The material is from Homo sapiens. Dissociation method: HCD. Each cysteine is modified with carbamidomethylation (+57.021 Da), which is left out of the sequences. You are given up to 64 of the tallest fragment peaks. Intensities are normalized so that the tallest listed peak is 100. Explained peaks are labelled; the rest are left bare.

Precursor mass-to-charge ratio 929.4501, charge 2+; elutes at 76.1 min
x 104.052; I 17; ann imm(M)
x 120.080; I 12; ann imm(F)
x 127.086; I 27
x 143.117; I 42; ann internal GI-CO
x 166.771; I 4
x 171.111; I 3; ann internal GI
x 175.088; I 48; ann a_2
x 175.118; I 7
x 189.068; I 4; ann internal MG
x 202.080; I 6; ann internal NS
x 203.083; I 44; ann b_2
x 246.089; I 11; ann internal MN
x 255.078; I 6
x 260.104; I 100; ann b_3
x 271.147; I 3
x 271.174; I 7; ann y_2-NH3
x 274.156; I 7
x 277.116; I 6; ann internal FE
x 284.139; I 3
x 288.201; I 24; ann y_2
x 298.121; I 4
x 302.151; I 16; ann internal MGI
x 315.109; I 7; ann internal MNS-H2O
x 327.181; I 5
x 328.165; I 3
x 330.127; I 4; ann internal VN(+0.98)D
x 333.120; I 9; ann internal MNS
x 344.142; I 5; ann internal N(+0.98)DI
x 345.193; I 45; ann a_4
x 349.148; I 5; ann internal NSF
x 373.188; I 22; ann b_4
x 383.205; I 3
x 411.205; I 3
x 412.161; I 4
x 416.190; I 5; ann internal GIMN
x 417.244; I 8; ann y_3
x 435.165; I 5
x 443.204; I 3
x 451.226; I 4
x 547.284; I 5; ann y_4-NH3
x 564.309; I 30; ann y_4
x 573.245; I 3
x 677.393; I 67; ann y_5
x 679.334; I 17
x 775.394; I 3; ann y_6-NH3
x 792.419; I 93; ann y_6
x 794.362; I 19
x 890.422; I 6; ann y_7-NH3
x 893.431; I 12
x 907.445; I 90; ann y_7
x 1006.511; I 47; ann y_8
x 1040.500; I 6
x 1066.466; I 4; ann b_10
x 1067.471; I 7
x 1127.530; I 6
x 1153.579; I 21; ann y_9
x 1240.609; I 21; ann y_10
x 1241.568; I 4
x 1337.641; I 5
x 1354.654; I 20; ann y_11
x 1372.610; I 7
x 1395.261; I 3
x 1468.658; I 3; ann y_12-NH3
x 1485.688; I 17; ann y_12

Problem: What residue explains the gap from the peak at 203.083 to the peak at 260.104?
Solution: The gap comes to 57.021. The residue that fits is glycine (G), residue mass 57.021.

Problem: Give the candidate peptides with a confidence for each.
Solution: AMGIMNSFVN(+0.98)DIFERI (confidence 99%)

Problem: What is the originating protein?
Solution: Histone H2B type 3-B (H2BC26, Q8N257), residues 59 to 74; it is shared, with other genes numbering 13.

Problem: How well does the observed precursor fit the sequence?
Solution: Theoretical m/z = 929.4473, thus error = +3.0 ppm.

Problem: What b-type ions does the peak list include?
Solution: b2, b3, b4 and b10.

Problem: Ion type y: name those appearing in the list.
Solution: y2, y3, y4, y5, y6, y7, y8, y9, y10, y11 and y12.